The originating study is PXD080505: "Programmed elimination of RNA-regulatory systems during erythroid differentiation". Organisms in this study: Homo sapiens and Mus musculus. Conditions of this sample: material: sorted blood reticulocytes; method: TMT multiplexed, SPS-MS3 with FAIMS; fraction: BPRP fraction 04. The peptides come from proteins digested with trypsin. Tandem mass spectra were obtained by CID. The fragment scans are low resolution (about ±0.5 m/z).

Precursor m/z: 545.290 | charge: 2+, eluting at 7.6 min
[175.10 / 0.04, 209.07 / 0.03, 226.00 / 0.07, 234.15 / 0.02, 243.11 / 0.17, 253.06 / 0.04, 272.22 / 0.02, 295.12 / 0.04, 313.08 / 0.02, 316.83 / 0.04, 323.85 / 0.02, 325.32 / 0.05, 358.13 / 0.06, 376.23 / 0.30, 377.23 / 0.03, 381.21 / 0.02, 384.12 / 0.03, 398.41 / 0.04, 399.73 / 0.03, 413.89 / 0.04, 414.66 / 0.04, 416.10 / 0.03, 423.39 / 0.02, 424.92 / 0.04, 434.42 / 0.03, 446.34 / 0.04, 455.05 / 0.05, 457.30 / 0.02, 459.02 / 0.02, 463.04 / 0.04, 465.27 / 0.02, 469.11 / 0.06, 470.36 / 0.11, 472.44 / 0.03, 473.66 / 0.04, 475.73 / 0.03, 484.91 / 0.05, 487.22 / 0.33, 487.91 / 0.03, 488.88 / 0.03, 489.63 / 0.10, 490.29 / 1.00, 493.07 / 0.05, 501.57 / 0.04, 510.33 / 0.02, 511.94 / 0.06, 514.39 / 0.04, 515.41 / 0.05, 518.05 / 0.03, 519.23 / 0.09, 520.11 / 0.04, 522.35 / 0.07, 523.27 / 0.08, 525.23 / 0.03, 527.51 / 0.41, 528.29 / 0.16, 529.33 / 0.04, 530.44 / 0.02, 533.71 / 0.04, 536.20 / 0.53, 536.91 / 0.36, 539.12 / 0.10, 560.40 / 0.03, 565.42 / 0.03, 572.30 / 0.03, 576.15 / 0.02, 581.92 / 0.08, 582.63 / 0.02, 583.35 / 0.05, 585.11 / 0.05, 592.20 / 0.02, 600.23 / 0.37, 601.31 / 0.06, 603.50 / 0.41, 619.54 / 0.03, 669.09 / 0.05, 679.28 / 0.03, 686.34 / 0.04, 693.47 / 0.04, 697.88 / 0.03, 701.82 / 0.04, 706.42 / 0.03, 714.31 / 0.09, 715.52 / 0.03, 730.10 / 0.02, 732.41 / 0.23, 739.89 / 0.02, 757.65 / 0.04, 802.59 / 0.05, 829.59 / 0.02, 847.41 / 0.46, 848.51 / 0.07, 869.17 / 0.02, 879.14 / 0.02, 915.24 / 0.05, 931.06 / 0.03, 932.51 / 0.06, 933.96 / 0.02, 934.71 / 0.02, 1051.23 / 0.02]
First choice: NQDEINK(+229.16)
Reliability: very high, 99%
Monoisotopic mass: 1088.5665 Da; Matched intensity: 51%; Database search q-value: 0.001; Neutral mass: 1088.565 Da
Assigned peaks:
490.29,y2
536.20,prec-H2O^2
847.41,y5
603.50,y3
600.23,b5
487.22,b4
376.23,y1
732.41,y4
243.11,b2
714.31,b6
226.00,b2-NH3
848.51,y5 iso1
358.13,b3
469.11,b4-H2O
601.31,b5 iso1
377.23,y1 iso1